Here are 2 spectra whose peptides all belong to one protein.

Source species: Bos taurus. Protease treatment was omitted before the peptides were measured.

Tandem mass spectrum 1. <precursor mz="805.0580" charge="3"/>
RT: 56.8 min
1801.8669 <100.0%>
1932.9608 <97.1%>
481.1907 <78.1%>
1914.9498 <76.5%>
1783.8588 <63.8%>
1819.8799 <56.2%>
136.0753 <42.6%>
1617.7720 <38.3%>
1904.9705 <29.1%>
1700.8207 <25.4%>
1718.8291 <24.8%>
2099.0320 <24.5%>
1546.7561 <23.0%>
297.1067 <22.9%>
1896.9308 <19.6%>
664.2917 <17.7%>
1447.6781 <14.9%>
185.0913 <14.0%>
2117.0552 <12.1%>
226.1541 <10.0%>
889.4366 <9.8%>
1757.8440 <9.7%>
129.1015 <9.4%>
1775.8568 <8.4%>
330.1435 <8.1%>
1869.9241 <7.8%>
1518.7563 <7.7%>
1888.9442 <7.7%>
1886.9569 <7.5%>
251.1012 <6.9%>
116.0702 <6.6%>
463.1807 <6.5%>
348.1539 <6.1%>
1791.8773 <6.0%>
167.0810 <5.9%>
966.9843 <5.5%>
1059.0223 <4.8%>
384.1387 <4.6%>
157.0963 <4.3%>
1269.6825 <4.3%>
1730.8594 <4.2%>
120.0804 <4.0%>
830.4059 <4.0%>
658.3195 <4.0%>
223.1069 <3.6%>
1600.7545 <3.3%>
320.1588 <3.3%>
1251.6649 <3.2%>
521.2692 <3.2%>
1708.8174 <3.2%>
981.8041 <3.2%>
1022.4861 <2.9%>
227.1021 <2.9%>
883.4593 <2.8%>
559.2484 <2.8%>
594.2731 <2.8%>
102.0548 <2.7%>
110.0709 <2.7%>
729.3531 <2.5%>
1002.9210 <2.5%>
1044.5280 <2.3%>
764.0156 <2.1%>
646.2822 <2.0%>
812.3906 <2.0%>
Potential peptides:
#1 KDESGFPKPPSYNVATTLPSYD (firm)
Assigned peaks:
1801.8669 <100.0%> = b(17)-H2O
1932.9608 <97.1%> = b(18)
481.1907 <78.1%> = y(4)
1914.9498 <76.5%> = b(18)-H2O
1783.8588 <63.8%> = ?
1819.8799 <56.2%> = b(17)
136.0753 <42.6%> = immonium Y
1617.7720 <38.3%> = b(15)
1904.9705 <29.1%> = a(18)
1700.8207 <25.4%> = b(16)-H2O
1718.8291 <24.8%> = b(16)
2099.0320 <24.5%> = b(20)-H2O
1546.7561 <23.0%> = b(14)
297.1067 <22.9%> = y(2)
1896.9308 <19.6%> = y(17)
664.2917 <17.7%> = b(6)
1447.6781 <14.9%> = b(13)
185.0913 <14.0%> = PS internal
2117.0552 <12.1%> = b(20)
226.1541 <10.0%> = PK internal
889.4366 <9.8%> = b(8)
1757.8440 <9.7%> = ?
129.1015 <9.4%> = ?
1775.8568 <8.4%> = ?
330.1435 <8.1%> = PSY-H2O internal
1869.9241 <7.8%> = ?
1518.7563 <7.7%> = a(14)
1888.9442 <7.7%> = ?
1886.9569 <7.5%> = ?
251.1012 <6.9%> = SY internal
116.0702 <6.6%> = ?
463.1807 <6.5%> = y(4)-H2O
348.1539 <6.1%> = PSY internal
1791.8773 <6.0%> = a(17)
167.0810 <5.9%> = PS-H2O internal
966.9843 <5.5%> = b(18)++
1059.0223 <4.8%> = b(20)++
384.1387 <4.6%> = y(3)
157.0963 <4.3%> = PS-CO internal
1269.6825 <4.3%> = ?
1730.8594 <4.2%> = ?
120.0804 <4.0%> = immonium F
830.4059 <4.0%> = ?
658.3195 <4.0%> = b(12)-H2O++
223.1069 <3.6%> = SY-CO internal
1600.7545 <3.3%> = b(15)-NH3
320.1588 <3.3%> = ?
1251.6649 <3.2%> = ?
521.2692 <3.2%> = ?
1708.8174 <3.2%> = ?
981.8041 <3.2%> = ?
1022.4861 <2.9%> = ?
227.1021 <2.9%> = b(2)-NH3
883.4593 <2.8%> = ?
559.2484 <2.8%> = PPSYN internal
594.2731 <2.8%> = y(5)
102.0548 <2.7%> = immonium E
110.0709 <2.7%> = ?
729.3531 <2.5%> = ?
1002.9210 <2.5%> = ?
1044.5280 <2.3%> = ?
764.0156 <2.1%> = ?
646.2822 <2.0%> = b(6)-H2O
812.3906 <2.0%> = ?

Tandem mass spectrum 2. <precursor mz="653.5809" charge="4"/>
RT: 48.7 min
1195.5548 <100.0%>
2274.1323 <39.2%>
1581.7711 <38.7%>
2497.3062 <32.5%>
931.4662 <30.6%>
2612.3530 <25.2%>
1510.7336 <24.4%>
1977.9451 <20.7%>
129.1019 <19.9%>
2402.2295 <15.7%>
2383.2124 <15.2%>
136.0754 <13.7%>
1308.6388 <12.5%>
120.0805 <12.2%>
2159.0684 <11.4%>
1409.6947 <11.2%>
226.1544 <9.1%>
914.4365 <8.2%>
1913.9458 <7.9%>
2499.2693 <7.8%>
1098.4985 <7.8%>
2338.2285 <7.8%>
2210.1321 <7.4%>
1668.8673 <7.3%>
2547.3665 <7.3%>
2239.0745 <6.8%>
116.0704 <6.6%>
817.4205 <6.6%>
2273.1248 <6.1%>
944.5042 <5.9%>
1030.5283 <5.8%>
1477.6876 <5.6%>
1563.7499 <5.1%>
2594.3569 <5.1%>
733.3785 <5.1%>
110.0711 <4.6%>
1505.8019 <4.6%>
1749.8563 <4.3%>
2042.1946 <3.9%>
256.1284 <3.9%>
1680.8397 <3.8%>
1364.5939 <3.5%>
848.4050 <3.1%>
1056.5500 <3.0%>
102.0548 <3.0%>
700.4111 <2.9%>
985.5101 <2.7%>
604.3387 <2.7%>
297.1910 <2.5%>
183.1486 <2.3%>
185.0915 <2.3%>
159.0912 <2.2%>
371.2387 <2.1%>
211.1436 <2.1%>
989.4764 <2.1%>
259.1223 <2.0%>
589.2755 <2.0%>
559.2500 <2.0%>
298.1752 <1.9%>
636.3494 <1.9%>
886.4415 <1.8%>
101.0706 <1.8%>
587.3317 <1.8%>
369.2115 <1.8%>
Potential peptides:
#1 FPKPPSYNVATTLPSYDEAERTK (firm)
Assigned peaks:
1195.5548 <100.0%> = y(10)
2274.1323 <39.2%> = ?
1581.7711 <38.7%> = y(14)
2497.3062 <32.5%> = ?
931.4662 <30.6%> = b(8)
2612.3530 <25.2%> = ?
1510.7336 <24.4%> = y(13)
1977.9451 <20.7%> = ?
129.1019 <19.9%> = y(1)-H2O
2402.2295 <15.7%> = ?
2383.2124 <15.2%> = ?
136.0754 <13.7%> = immonium Y
1308.6388 <12.5%> = y(11)
120.0805 <12.2%> = immonium F
2159.0684 <11.4%> = ?
1409.6947 <11.2%> = y(12)
226.1544 <9.1%> = PK internal
914.4365 <8.2%> = b(8)-NH3
1913.9458 <7.9%> = ?
2499.2693 <7.8%> = ?
1098.4985 <7.8%> = y(9)
2338.2285 <7.8%> = ?
2210.1321 <7.4%> = ?
1668.8673 <7.3%> = ?
2547.3665 <7.3%> = ?
2239.0745 <6.8%> = y(20)
116.0704 <6.6%> = y(2)-NH3++
817.4205 <6.6%> = b(7)
2273.1248 <6.1%> = ?
944.5042 <5.9%> = ?
1030.5283 <5.8%> = b(9)
1477.6876 <5.6%> = ?
1563.7499 <5.1%> = y(14)-H2O
2594.3569 <5.1%> = ?
733.3785 <5.1%> = y(6)
110.0711 <4.6%> = ?
1505.8019 <4.6%> = ?
1749.8563 <4.3%> = ?
2042.1946 <3.9%> = ?
256.1284 <3.9%> = ?
1680.8397 <3.8%> = y(15)
1364.5939 <3.5%> = ?
848.4050 <3.1%> = y(7)
1056.5500 <3.0%> = ?
102.0548 <3.0%> = immonium E
700.4111 <2.9%> = ?
985.5101 <2.7%> = ?
604.3387 <2.7%> = y(5)
297.1910 <2.5%> = ?
183.1486 <2.3%> = LP-CO internal
185.0915 <2.3%> = PS internal
159.0912 <2.2%> = ?
371.2387 <2.1%> = ?
211.1436 <2.1%> = LP internal
989.4764 <2.1%> = ?
259.1223 <2.0%> = ?
589.2755 <2.0%> = y(10)-H2O++
559.2500 <2.0%> = PPSYN internal
298.1752 <1.9%> = LPS internal
636.3494 <1.9%> = b(6)-H2O
886.4415 <1.8%> = ?
101.0706 <1.8%> = ?
587.3317 <1.8%> = ?
369.2115 <1.8%> = ?

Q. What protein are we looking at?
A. Nedd4 family interacting protein 1 (NDFIP1, A0A3Q1MAX3).

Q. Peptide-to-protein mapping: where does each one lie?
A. KDESGFPKPPSYNVATTLPSYD (65-86), FPKPPSYNVATTLPSYDEAERTK (70-92).

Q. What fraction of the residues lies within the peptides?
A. Residues covered: 28; residues in the protein: 230; coverage: 12%.